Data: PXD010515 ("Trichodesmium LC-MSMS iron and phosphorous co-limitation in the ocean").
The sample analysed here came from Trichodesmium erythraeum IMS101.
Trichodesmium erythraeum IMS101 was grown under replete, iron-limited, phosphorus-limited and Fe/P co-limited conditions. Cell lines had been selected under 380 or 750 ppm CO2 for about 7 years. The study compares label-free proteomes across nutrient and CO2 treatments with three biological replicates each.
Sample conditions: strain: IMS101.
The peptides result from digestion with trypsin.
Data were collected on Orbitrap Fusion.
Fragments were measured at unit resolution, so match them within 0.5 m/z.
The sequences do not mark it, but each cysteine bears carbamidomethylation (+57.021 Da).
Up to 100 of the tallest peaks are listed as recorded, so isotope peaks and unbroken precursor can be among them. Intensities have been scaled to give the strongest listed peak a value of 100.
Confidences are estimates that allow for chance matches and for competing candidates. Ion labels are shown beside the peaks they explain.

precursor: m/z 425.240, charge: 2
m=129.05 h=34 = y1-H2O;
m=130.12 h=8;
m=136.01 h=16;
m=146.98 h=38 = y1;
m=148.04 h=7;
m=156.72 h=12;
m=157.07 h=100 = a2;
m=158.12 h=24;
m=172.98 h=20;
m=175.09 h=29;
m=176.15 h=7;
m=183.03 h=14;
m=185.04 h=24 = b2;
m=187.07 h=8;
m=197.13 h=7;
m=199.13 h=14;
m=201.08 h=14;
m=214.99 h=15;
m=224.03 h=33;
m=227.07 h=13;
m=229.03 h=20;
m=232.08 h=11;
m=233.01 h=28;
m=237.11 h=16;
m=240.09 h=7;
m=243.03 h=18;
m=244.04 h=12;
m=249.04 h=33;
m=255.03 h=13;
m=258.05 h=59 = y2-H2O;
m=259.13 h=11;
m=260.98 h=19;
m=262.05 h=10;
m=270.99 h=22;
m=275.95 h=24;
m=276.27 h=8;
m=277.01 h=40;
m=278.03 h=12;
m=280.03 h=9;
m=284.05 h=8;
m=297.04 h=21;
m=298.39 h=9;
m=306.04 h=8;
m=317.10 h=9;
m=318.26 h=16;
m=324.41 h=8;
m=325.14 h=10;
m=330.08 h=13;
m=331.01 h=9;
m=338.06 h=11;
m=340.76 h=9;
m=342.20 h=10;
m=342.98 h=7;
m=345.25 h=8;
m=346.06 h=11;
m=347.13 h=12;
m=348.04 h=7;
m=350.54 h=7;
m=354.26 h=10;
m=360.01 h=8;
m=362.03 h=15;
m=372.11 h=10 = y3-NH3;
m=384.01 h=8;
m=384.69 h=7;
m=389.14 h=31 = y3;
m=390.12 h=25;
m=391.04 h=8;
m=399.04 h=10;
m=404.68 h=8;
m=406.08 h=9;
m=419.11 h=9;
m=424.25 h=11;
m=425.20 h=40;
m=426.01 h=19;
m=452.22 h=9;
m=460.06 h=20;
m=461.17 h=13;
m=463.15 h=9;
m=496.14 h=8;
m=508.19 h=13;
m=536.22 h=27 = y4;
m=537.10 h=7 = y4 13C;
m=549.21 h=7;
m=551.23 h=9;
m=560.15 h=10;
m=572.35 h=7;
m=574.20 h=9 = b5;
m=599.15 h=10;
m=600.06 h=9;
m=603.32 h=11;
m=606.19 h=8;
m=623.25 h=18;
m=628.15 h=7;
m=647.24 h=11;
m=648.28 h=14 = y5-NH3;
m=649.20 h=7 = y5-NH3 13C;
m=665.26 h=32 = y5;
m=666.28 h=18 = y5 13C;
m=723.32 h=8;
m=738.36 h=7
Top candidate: AIEFLEK
Confidence: 98%
Modified residues: none; Explained intensity: 27%; Bond coverage: 5 of 6; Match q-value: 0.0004; Taxon: Trichodesmium erythraeum; Neutral mass: 848.465 Da